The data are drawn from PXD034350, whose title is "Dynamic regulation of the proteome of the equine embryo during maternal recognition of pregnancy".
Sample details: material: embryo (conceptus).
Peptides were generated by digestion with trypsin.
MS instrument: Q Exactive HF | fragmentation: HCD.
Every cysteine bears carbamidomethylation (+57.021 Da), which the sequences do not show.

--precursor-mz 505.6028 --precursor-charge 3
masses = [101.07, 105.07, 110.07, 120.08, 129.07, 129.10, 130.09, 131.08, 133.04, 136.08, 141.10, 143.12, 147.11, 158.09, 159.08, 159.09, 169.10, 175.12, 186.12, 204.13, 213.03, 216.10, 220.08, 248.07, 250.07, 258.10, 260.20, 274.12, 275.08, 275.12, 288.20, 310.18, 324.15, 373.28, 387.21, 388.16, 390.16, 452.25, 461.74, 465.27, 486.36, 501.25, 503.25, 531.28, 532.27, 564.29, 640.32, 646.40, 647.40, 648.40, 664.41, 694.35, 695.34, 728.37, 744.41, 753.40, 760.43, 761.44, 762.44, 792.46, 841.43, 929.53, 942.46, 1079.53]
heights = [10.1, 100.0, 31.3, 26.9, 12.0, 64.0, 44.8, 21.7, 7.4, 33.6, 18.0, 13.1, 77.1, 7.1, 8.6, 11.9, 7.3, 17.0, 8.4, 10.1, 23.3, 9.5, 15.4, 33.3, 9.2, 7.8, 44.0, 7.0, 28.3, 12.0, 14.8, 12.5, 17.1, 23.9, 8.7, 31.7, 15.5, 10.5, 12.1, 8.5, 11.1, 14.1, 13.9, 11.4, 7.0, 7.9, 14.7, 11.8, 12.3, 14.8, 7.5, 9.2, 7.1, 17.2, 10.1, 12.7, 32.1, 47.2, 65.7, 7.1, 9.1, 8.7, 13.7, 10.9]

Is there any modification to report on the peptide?
No, there is none to report.

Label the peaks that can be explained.
y1 +K 147.11, y2 +Y 310.18, y4 +AA 452.25, y6 +LV 664.41, y7 +Q 792.46, y8 +H 929.53, y8++ 465.27, b2 +TN 216.10, y1-H2O 129.10, y1-NH3 130.09, imm(Q) 101.07, imm(H) 110.07, imm(Y) 136.08

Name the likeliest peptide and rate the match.
1) TNEQIHQLVAAYK | 0.99

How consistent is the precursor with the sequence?
Theoretical m/z = 505.6036, thus error = -1.5 ppm.